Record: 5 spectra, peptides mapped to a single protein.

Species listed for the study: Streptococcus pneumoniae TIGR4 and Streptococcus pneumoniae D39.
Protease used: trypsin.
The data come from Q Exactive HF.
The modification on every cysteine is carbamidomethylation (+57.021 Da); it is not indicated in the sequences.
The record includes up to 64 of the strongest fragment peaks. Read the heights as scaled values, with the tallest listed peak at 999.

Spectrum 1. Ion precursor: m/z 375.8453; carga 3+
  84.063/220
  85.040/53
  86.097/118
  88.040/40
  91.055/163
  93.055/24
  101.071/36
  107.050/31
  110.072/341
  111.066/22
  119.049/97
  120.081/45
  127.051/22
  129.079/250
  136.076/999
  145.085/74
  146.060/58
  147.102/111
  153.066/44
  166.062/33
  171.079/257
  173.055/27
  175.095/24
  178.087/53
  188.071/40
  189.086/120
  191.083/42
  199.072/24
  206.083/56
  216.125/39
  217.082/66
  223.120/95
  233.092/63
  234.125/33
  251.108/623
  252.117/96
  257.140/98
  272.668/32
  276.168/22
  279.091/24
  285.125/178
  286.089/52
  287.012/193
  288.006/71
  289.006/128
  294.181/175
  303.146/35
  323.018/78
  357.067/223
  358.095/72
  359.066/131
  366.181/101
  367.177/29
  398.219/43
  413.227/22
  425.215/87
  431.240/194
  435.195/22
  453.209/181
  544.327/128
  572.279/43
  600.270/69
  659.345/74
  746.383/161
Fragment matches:
294.181  y2 +FK
431.240  y3 +H
216.125  y3++
544.327  y4 +I
272.668  y4++
659.345  y5 +D
746.383  y6 +S
217.082  b2 +TD
276.168  y2-H2O
413.227  y3-H2O
199.072  b2-H2O
189.086  a2
398.219  internal IHF
453.209  internal SDIH
86.097  imm L/I
88.040  imm D
110.072  imm H
120.081  imm F
136.076  imm Y
Putative peptide: TDYSDIHFK
Reliability: near certain

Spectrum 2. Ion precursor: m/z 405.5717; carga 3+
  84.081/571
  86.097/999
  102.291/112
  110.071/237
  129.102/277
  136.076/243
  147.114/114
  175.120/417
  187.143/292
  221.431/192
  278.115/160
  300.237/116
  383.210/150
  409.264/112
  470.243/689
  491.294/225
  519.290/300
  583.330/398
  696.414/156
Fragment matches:
175.120  y1 +R
383.210  y3 +AH
470.243  y4 +S
583.330  y5 +L
696.414  y6 +L
519.290  b5
491.294  a5
84.081  imm K-NH3
86.097  imm L/I
110.071  imm H
136.076  imm Y
Putative peptide: KGGYILLSAHR
Reliability: near certain

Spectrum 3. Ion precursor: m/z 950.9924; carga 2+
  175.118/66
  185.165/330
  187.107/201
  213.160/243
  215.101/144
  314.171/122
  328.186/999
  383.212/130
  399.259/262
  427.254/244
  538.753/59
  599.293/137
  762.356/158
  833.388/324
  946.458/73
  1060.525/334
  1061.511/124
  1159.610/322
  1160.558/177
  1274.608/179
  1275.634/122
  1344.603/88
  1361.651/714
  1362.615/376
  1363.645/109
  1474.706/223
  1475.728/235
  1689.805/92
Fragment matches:
175.118  y1 +R
383.212  y3 +HA
599.293  y5 +SE
762.356  y6 +Y
833.388  y7 +A
946.458  y8 +L
1060.525  y9 +N
1274.608  y11 +DV
1361.651  y12 +S
1474.706  y13 +I
213.160  b2 +IV
328.186  b3 +D
427.254  b4 +V
1344.603  y12-NH3
185.165  a2
399.259  a4
187.107  internal VD-CO
215.101  internal VD
314.171  internal VDV
Putative peptide: IVDVISDVNLAYSEHAR
Reliability: near certain

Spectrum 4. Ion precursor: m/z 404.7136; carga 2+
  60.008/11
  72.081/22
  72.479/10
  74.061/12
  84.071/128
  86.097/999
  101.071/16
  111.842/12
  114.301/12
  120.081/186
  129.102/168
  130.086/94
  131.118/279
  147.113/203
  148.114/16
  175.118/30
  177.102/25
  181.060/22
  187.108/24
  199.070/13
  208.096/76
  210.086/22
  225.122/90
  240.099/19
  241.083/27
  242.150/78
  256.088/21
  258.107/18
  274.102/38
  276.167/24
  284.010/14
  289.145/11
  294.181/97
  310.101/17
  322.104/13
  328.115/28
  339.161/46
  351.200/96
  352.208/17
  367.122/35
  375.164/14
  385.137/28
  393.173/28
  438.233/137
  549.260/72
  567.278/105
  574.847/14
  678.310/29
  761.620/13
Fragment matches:
147.113  y1 +K
294.181  y2 +F
351.200  y3 +G
438.233  y4 +S
567.278  y5 +E
242.150  b2 +LQ
129.102  y1-H2O
130.086  y1-NH3
549.260  y5-H2O
678.310  y6-NH3
339.161  y6-H2O++
225.122  b2-NH3
240.099  internal QE-H2O
258.107  internal QE
274.102  internal ESG
86.097  imm L/I
101.071  imm Q
120.081  imm F
Putative peptide: LQESGFK
Reliability: near certain

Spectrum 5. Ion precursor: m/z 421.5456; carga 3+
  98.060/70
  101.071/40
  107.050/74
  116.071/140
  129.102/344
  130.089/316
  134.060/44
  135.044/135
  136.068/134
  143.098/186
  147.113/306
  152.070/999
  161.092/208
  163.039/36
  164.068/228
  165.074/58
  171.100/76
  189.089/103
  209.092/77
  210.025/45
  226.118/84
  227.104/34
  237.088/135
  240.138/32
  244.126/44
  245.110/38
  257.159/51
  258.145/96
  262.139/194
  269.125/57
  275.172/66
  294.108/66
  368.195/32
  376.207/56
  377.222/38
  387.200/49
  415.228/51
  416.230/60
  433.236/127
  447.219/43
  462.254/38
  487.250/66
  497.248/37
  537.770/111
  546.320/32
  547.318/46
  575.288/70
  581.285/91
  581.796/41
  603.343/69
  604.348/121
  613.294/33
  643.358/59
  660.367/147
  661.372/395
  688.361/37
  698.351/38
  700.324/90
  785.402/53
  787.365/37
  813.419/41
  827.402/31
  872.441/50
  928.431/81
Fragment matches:
147.113  y1 +K
262.139  y2 +D
462.254  y4 +SL
688.361  y6 +PE
487.250  y8++ +ER
537.770  y9++ +T
581.285  y10++ +S
189.089  b2 +TS
575.288  b5 +TER
129.102  y1-H2O
130.089  y1-NH3
244.126  y2-H2O
245.110  y2-NH3
161.092  a2
387.200  internal TER
Putative peptide: TSTERPESLDK
Reliability: near certain

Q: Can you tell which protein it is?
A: UDP-N-acetylglucosamine 2-epimerase (cps4L, A0A0H2UNJ4, Streptococcus pneumoniae).

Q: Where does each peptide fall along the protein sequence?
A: TDYSDIHFK (5-13), IVDVISDVNLAYSEHAR (150-166), KGGYILLSAHR (210-220), LQESGFK (260-266), TSTERPESLDK (320-330).

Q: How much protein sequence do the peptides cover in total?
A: 55/394 residues (14%).